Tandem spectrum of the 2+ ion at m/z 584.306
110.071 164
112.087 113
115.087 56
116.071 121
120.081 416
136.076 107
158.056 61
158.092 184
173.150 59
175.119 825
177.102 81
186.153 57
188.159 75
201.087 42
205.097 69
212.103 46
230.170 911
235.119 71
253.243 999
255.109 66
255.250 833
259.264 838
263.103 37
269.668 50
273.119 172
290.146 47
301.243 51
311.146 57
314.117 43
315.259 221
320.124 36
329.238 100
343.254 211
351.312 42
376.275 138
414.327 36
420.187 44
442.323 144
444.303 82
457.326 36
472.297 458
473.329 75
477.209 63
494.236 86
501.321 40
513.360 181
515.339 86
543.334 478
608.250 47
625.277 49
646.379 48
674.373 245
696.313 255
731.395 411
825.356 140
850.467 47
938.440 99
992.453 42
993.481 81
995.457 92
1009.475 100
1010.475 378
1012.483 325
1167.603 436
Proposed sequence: [TMT6plex]-LEAMGFDR 0.99
Calculated mass: 1166.5957 Da; Explained intensity: 51%; Bonds covered: 7 of 7; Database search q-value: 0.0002; Neutral mass: 1166.597 Da; Order taken from the database: none
What each peak is: 175.119 (y1) | 290.146 (y2) | 494.236 (y4) | 625.277 (y5) | 696.313 (y6) | 825.356 (y7) | 343.254 (b1) | 472.297 (b2) | 543.334 (b3) | 674.373 (b4) | 731.395 (b5) | 158.092 (y1-NH3) | 273.119 (y2-NH3) | 420.187 (y3-NH3) | 477.209 (y4-NH3) | 608.250 (y5-NH3) | 315.259 (a1) | 444.303 (a2) | 515.339 (a3) | 646.379 (a4) | 1167.603 (parent) | 320.124 (int GFD) | 112.087 (Imm-R-NH3) | 120.081 (Imm-F) | 230.170 (tag ion)

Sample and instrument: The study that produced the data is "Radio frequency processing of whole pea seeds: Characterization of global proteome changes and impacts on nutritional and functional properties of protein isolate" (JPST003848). The sample was prepared from Lathyrus oleraceus subsp. oleraceus. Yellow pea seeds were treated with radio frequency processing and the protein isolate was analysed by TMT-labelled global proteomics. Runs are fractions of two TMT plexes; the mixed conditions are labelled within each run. Enzyme: trypsin. Mass spectrometer used: Q Exactive.